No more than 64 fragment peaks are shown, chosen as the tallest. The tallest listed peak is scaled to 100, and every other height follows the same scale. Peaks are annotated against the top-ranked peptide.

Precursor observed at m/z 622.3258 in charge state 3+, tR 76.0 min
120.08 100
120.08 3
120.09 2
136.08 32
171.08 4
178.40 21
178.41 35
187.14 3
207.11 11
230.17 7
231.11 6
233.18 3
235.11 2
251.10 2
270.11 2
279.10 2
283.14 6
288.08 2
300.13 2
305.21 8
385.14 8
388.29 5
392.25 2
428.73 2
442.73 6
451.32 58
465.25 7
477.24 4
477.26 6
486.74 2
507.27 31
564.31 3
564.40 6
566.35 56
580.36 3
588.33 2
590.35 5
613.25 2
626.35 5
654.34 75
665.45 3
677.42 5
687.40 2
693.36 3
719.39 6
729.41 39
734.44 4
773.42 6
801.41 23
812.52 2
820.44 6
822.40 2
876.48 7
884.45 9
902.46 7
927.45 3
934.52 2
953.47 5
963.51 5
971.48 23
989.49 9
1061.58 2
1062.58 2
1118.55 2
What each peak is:
ion	m/z
imm. F	120.08
imm. Y	136.08
SF-CO internal	207.11
SF internal	235.11
YD-CO internal	251.10
YD internal	279.10
cleaved tag	305.21
b1+	392.25
y1+	451.32
b2+	507.27
y2+	566.35
a3+	626.35
b3+	654.34
y3+	729.41
a4+	773.42
b4+	801.41
y4+	876.48
b5-H2O+	884.45
b5+	902.46
y5+	963.51
b6-H2O+	971.48
b6+	989.49
b7-H2O+	1118.55
Candidate sequences: {"(tmtpro)-SDFFTSFYDK(tmtpro)": "99%"}
Calculated monoisotopic mass: 1863.9540 Da | Intensity explained: 71% | Source protein: Poly(A) polymerase alpha (PAPOLA, P51003) | Species: Homo sapiens | Precursor neutral mass: 1863.956 Da | Order not fixed by the main ion series: none

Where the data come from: Sample species: Homo sapiens. Experimental condition: strain: HCT116; material: cell lysate; extract: soluble fraction after 48-58 °C heat gradient; multiplexed treatments: water control, O-acetyl-ADP-ribose, ADP-ribose, nicotinamide, NAD, AMP (1 mM each). Cleaved with trypsin. The spectra come from Orbitrap Fusion Lumos, and fragmentation was by HCD.